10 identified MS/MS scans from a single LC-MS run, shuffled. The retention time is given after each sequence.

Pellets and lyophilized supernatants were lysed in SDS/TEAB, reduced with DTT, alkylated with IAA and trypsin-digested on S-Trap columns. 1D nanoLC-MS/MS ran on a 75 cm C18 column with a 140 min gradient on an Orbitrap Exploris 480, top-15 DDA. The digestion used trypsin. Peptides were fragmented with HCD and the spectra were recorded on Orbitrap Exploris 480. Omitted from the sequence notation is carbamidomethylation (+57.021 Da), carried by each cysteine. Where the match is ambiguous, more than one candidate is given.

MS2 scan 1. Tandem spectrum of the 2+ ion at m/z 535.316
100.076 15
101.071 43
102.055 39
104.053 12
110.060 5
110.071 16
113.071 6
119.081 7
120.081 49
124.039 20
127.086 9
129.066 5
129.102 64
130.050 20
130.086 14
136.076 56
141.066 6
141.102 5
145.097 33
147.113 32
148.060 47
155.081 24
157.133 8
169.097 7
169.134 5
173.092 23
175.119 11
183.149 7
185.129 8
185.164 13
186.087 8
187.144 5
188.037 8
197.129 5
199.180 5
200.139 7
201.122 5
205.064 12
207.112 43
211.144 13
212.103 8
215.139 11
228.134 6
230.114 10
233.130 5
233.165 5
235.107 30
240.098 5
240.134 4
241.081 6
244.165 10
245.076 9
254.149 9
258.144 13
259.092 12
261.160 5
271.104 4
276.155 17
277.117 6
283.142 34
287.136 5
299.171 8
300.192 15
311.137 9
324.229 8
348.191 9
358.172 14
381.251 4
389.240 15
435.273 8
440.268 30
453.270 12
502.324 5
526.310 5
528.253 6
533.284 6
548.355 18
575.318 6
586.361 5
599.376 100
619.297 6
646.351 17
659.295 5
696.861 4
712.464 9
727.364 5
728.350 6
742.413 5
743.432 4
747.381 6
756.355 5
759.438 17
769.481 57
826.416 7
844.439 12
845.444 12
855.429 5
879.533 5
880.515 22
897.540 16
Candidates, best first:
1. ATQGIPLIEK - secure
Interpreted peaks:
- 101.071: immonium Q
- 102.055: immonium E
- 129.102: y(1)-H2O
- 130.086: y(1)-NH3
- 145.097: a(2)
- 147.113: y(1)
- 155.081: b(2)-H2O
- 173.092: b(2)
- 258.144: y(2)-H2O
- 276.155: y(2)
- 283.142: b(3)-H2O
- 287.136: internal TQG
- 299.171: internal QGI
- 300.192: y(5)++
- 324.229: internal IPL
- 358.172: b(4)
- 381.251: internal GIPL
- 389.240: y(3)
- 440.268: y(8)-H2O++
- 453.270: internal PLIE
- 502.324: y(4)
- 526.310: precursor-H2O++
- 599.376: y(5)
- 712.464: y(6)
- 769.481: y(7)
- 879.533: y(8)-H2O
- 880.515: y(8)-NH3
- 897.540: y(8)
Elution time: 60.3 minutes

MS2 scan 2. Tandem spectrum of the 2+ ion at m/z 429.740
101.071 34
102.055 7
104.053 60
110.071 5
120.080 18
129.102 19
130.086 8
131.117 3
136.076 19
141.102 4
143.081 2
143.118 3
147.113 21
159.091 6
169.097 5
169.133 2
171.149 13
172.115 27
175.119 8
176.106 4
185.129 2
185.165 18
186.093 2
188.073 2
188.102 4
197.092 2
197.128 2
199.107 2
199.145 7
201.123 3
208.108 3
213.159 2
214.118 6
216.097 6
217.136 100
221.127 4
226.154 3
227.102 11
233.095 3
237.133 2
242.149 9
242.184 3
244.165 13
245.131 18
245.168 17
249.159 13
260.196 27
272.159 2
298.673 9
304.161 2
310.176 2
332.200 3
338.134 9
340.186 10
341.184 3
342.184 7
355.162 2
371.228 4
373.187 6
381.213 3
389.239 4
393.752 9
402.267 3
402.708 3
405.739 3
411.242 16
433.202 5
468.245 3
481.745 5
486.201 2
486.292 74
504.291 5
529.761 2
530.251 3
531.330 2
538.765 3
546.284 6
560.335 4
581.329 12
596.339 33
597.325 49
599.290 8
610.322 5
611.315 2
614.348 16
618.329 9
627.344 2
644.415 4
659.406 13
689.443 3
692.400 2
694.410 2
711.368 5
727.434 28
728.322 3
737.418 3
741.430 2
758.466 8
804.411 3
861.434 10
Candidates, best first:
1. MLQPELK - secure
Interpreted peaks:
- 101.071: immonium Q
- 102.055: immonium E
- 104.053: immonium M
- 129.102: y(1)-H2O
- 130.086: y(1)-NH3
- 147.113: y(1)
- 199.107: internal PE-CO
- 217.136: a(2)
- 227.102: internal PE
- 242.149: internal LQ
- 242.184: y(2)-H2O
- 245.131: b(2)
- 260.196: y(2)
- 298.673: y(5)-H2O++
- 340.186: internal PEL
- 355.162: internal QPE
- 371.228: y(3)-H2O
- 373.187: b(3)
- 389.239: y(3)
- 468.245: internal LQPE
- 486.292: y(4)
- 596.339: y(5)-H2O
- 597.325: y(5)-NH3
- 599.290: b(5)
- 614.348: y(5)
- 727.434: y(6)
Apparently also in the isolation window: YITVAYK (2+, m/z 429.24): y(2) 310.176, y(3) 381.213, y(5) 581.329, y(6) 694.410, b(6) 711.368
Elution time: 50.0 minutes

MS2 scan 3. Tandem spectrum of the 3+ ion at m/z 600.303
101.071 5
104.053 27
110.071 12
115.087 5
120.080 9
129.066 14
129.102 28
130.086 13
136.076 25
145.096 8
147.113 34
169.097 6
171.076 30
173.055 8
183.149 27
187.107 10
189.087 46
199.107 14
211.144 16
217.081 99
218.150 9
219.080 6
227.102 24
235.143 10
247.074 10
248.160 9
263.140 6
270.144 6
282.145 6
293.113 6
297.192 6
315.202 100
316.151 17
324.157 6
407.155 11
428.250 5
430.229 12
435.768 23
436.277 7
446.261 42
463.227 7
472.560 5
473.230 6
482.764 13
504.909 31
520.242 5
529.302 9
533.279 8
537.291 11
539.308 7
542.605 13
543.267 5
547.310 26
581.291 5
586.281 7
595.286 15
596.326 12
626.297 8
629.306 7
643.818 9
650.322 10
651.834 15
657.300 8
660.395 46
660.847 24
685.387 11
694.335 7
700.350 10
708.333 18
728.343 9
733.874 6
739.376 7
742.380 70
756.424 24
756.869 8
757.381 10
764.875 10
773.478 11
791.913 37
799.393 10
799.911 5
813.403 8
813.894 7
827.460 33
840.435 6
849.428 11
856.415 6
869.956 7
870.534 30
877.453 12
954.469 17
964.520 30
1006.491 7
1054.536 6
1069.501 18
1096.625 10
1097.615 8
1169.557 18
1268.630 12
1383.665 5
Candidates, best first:
1. TDVYENLHAAGVVDPAK - secure
Interpreted peaks:
- 101.071: internal AG-CO
- 110.071: immonium H
- 129.066: internal AG
- 129.102: y(1)-H2O
- 130.086: y(1)-NH3
- 136.076: immonium Y
- 147.113: y(1)
- 169.097: internal PA
- 189.087: a(2)
- 217.081: b(2)
- 218.150: y(2)
- 235.143: internal VY-CO
- 263.140: internal VY
- 293.113: internal YE
- 297.192: y(3)-H2O
- 315.202: y(3)
- 316.151: b(3)
- 407.155: internal YEN
- 430.229: y(4)
- 482.764: y(10)++
- 520.242: internal YENL
- 529.302: y(5)
- 539.308: y(11)++
- 596.326: y(12)++
- 660.847: y(13)++
- 685.387: y(7)
- 742.380: y(14)++
- 756.424: y(8)
- 791.913: y(15)++
- 827.460: y(9)
- 849.428: y(16)++
- 964.520: y(10)
Apparently also in the isolation window: MDGGTLANYMK (2+, m/z 600.77): b(2) 247.074, y(5) 626.297, y(6) 739.376, y(9) 954.469, y(10) 1069.501
Elution time: 62.3 minutes

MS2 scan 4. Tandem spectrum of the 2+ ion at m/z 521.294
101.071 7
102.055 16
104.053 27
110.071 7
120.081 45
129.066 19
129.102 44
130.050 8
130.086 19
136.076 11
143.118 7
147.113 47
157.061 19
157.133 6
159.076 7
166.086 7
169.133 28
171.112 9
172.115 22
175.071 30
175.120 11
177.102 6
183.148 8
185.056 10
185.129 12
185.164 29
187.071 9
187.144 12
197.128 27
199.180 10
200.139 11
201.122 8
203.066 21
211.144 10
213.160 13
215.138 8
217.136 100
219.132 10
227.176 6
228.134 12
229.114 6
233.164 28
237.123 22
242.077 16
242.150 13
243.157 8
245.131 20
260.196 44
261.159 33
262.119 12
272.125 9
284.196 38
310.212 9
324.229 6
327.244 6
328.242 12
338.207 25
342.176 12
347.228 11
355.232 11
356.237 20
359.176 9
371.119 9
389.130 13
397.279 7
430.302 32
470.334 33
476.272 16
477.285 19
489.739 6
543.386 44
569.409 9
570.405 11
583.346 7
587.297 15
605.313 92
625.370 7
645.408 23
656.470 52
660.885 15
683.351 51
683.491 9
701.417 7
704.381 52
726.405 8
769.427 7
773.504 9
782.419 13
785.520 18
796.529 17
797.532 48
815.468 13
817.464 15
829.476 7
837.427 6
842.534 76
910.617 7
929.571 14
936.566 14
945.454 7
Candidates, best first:
1. [Gln->pyro-Glu]-QILVEESLK - secure
Interpreted peaks:
- 101.071: immonium Q
- 102.055: immonium E
- 129.102: y(1)-H2O
- 130.086: y(1)-NH3
- 147.113: y(1)
- 197.128: a(2)
- 260.196: y(2)
- 310.212: a(3)
- 338.207: b(3)
- 347.228: y(3)
- 476.272: y(4)
- 587.297: y(5)-H2O
- 605.313: y(5)
- 704.381: y(6)
- 817.464: y(7)
Elution time: 89.3 minutes

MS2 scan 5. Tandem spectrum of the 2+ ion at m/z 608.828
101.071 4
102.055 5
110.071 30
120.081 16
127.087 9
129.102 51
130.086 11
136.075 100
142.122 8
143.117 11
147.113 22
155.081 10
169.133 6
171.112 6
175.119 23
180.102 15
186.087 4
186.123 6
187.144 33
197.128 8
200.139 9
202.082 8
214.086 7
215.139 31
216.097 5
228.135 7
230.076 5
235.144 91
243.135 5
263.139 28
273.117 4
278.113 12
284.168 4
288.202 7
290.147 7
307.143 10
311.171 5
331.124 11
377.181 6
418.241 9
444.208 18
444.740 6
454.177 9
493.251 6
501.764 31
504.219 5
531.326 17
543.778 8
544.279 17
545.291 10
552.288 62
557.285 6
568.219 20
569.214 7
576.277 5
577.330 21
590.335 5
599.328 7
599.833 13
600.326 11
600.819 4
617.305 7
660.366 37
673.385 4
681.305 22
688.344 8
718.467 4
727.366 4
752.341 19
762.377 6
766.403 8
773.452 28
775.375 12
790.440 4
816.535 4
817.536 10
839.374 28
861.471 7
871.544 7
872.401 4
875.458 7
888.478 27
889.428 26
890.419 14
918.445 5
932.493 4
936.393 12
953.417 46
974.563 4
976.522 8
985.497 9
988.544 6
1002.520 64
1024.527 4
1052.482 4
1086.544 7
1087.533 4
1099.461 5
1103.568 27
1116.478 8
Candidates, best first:
1. ITNDIELKDR - secure
Interpreted peaks:
- 102.055: immonium E
- 175.119: y(1)
- 187.144: a(2)
- 197.128: b(2)-H2O
- 215.139: b(2)
- 273.117: y(2)-NH3
- 290.147: y(2)
- 311.171: b(3)-H2O
- 331.124: internal TND
- 418.241: y(3)
- 444.208: b(4)
- 444.740: y(7)++
- 493.251: y(8)-NH3++
- 501.764: y(8)++
- 531.326: y(4)
- 543.778: y(9)-NH3++
- 552.288: y(9)++
- 660.366: y(5)
- 773.452: y(6)
- 888.478: y(7)
- 985.497: y(8)-NH3
- 1002.520: y(8)
- 1024.527: b(9)-H2O
- 1086.544: y(9)-NH3
- 1103.568: y(9)
Apparently also in the isolation window: VYNSALNM[Oxidation]CK (2+, m/z 608.28): y(1) 147.113, b(2) 263.139, y(2) 307.143, b(3) 377.181, y(3) 454.177, y(4) 568.219, y(5) 681.305, y(6) 752.341, b(7) 762.377, y(7) 839.374, y(8) 953.417, y(9) 1116.478
Elution time: 43.2 minutes

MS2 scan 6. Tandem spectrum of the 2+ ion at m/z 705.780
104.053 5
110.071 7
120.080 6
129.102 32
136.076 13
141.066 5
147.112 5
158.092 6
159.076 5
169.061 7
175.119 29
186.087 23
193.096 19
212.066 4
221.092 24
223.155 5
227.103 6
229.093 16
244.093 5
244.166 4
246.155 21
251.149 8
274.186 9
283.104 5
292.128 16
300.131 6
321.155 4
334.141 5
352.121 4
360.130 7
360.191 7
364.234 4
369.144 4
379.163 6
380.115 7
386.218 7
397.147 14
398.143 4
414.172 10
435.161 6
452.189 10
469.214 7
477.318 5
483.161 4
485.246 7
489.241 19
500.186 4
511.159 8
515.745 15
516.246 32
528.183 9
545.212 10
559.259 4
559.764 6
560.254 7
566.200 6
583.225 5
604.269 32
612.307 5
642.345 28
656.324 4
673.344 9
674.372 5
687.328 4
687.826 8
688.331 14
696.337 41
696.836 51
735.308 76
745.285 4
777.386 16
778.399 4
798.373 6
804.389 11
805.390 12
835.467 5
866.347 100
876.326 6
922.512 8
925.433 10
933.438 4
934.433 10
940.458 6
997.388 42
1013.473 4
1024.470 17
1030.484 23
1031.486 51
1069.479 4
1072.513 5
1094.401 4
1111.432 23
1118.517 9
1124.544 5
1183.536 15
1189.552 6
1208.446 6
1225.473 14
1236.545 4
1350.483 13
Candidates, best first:
1. ANNNMMMDENAR - secure
Interpreted peaks:
- 104.053: immonium M
- 158.092: a(2)
- 169.061: b(2)-NH3
- 175.119: y(1)
- 186.087: b(2)
- 246.155: y(2)
- 283.104: b(3)-NH3
- 300.131: b(3)
- 360.130: internal NNM
- 397.147: b(4)-NH3
- 414.172: b(4)
- 489.241: y(4)
- 528.183: b(5)-NH3
- 545.212: b(5)
- 604.269: y(5)
- 735.308: y(6)
- 866.347: y(7)
- 997.388: y(8)
- 1094.401: y(9)-NH3
- 1111.432: y(9)
- 1208.446: y(10)-NH3
- 1225.473: y(10)
Apparently also in the isolation window: QTRPESPEFYR (2+, m/z 705.34): y(3) 485.246, b(5) 612.307, y(6) 798.373, b(8) 925.433, y(8) 1024.470
Elution time: 43.0 minutes

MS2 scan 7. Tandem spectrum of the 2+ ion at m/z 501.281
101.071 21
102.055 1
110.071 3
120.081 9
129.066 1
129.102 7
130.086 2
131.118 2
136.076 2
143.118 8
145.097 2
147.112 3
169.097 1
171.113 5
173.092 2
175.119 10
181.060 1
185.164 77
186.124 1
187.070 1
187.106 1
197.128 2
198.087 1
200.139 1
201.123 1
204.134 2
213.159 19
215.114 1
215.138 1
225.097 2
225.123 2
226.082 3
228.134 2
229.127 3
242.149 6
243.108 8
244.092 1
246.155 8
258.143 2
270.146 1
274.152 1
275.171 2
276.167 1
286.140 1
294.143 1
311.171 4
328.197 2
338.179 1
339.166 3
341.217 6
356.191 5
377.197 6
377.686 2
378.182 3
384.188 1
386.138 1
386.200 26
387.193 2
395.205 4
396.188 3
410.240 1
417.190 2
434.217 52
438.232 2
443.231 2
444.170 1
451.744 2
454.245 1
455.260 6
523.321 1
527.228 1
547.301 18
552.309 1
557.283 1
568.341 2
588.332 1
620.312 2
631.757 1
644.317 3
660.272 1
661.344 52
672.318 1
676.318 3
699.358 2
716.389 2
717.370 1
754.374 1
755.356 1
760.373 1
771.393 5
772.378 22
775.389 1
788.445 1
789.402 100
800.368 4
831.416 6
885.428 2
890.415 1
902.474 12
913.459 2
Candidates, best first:
1. VIQNIGMAR - secure
Interpreted peaks:
- 101.071: immonium Q
- 143.118: internal IG-CO
- 171.113: internal IG
- 175.119: y(1)
- 185.164: a(2)
- 200.139: internal NI-CO
- 213.159: b(2)
- 215.114: internal QN-CO
- 228.134: internal NI
- 229.127: y(2)-NH3
- 242.149: internal IQ
- 243.108: internal QN
- 246.155: y(2)
- 274.152: y(5)++
- 341.217: b(3)
- 356.191: internal IQN
- 377.197: y(3)
- 395.205: y(7)++
- 417.190: y(4)-NH3
- 434.217: y(4)
- 438.232: b(4)-NH3
- 443.231: y(8)-NH3++
- 451.744: y(8)++
- 455.260: b(4)
- 547.301: y(5)
- 568.341: b(5)
- 644.317: y(6)-NH3
- 661.344: y(6)
- 772.378: y(7)-NH3
- 789.402: y(7)
Elution time: 48.3 minutes

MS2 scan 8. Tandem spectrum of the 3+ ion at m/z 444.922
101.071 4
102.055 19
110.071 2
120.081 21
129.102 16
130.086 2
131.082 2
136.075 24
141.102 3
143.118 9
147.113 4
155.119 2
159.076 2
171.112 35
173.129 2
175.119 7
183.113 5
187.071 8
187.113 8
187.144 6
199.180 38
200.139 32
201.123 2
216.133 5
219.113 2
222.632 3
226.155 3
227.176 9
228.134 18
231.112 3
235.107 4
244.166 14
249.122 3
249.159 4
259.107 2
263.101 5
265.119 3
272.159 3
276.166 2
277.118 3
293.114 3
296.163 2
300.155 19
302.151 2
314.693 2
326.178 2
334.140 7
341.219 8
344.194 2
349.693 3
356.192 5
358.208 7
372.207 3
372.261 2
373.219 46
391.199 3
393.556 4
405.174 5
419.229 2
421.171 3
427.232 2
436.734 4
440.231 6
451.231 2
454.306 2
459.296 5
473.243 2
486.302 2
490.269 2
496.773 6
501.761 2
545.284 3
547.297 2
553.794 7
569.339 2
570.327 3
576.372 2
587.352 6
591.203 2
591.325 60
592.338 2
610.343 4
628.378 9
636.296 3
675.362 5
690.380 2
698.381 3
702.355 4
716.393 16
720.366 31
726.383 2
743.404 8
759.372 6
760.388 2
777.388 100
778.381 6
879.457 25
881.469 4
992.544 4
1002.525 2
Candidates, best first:
1. LLNLYEQSKPK - secure
Interpreted peaks:
- 101.071: immonium Q
- 102.055: immonium E
- 129.102: y(1)-H2O
- 130.086: y(1)-NH3
- 136.075: immonium Y
- 147.113: y(1)
- 199.180: a(2)
- 226.155: y(2)-H2O
- 227.176: b(2)
- 244.166: y(2)
- 341.219: b(3)
- 344.194: internal QSK
- 349.693: y(6)-H2O++
- 372.261: y(3)
- 391.199: internal NLY
- 421.171: internal YEQ
- 440.231: y(7)++
- 454.306: b(4)
- 459.296: y(4)
- 496.773: y(8)++
- 545.284: y(9)-NH3++
- 553.794: y(9)++
- 569.339: y(5)-H2O
- 570.327: y(5)-NH3
- 587.352: y(5)
- 610.343: y(10)++
- 698.381: y(6)-H2O
- 716.393: y(6)
- 879.457: y(7)
- 992.544: y(8)
Elution time: 49.5 minutes

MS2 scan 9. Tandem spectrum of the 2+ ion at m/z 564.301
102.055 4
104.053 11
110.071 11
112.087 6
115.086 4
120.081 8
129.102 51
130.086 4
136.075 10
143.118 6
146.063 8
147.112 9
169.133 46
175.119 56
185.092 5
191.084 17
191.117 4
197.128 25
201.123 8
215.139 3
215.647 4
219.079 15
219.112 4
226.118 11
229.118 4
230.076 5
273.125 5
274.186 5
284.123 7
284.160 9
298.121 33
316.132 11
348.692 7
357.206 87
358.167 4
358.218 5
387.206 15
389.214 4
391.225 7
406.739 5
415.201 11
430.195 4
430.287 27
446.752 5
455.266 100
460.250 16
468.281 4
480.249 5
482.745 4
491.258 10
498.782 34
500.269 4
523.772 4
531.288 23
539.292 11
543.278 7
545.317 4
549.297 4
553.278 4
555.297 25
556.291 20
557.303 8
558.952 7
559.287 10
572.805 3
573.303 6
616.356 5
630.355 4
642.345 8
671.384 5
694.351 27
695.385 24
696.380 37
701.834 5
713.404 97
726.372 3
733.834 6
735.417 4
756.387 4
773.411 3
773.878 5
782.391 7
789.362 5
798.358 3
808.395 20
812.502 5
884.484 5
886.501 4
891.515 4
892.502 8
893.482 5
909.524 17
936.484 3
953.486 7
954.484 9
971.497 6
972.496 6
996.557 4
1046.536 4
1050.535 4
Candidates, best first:
1. MSPVPADVRR - secure
Interpreted peaks:
- 104.053: immonium M
- 112.087: immonium R-NH3
- 169.133: internal PV-CO
- 175.119: y(1)
- 185.092: internal SP
- 191.084: a(2)
- 197.128: internal PV
- 219.079: b(2)
- 284.123: internal PAD
- 284.160: internal SPV
- 298.121: b(3)-H2O
- 316.132: b(3)
- 348.692: y(6)-NH3++
- 357.206: y(6)++
- 387.206: a(4)
- 406.739: y(7)++
- 415.201: b(4)
- 430.287: y(3)
- 446.752: y(8)-NH3++
- 455.266: y(8)++
- 498.782: y(9)++
- 539.292: internal PADVR
- 545.317: y(4)
- 555.297: precursor-H2O++
- 616.356: y(5)
- 696.380: y(6)-NH3
- 713.404: y(6)
- 891.515: y(8)-H2O
- 892.502: y(8)-NH3
- 909.524: y(8)
- 953.486: b(9)
- 954.484: b(9) iso1
- 996.557: y(9)
Apparently also in the isolation window: KGEDIVNKNYAAVDR (3+, m/z 564.63): y(3) 389.214, b(4) 430.195, y(4) 460.250, y(5) 531.288, b(5) 543.278, b(6) 642.345, y(6) 694.351, b(7) 756.387, y(7) 808.395, b(8) 884.484, y(8) 936.484, y(9) 1050.535
Elution time: 41.0 minutes

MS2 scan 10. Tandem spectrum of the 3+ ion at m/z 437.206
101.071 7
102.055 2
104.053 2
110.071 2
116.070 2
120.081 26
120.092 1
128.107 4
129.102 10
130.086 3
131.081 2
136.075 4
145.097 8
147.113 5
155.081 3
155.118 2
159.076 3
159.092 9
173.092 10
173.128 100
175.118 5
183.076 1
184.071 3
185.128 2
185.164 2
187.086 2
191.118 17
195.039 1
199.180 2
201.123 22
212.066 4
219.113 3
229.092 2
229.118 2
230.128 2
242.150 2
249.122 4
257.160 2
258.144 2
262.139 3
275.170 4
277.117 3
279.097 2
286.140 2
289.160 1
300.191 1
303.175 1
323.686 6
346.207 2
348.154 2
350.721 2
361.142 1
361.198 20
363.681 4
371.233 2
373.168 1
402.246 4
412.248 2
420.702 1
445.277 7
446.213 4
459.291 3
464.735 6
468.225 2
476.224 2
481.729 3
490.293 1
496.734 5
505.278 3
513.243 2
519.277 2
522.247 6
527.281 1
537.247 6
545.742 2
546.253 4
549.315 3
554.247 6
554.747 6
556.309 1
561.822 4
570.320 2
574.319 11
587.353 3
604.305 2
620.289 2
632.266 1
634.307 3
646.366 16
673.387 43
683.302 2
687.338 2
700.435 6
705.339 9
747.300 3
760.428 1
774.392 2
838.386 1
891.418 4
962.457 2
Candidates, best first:
1. AFEAWADKEDK - secure
Interpreted peaks:
- 102.055: immonium E
- 120.081: immonium F
- 129.102: y(1)-H2O
- 130.086: y(1)-NH3
- 147.113: y(1)
- 159.092: immonium W
- 187.086: y(3)-H2O++
- 191.118: a(2)
- 219.113: b(2)
- 262.139: y(2)
- 348.154: b(3)
- 373.168: y(3)-H2O
- 446.213: y(7)++
- 481.729: y(8)++
- 519.277: y(4)
- 537.247: y(9)-H2O++
- 546.253: y(9)++
- 634.307: y(5)
- 705.339: y(6)
- 891.418: y(7)
- 962.457: y(8)
Apparently also in the isolation window: TALQLAAGK (2+, m/z 436.76): b(2) 173.092, y(3) 275.170, y(4) 346.207, y(5) 459.291, y(6) 587.353, y(7) 700.435
Elution time: 46.6 minutes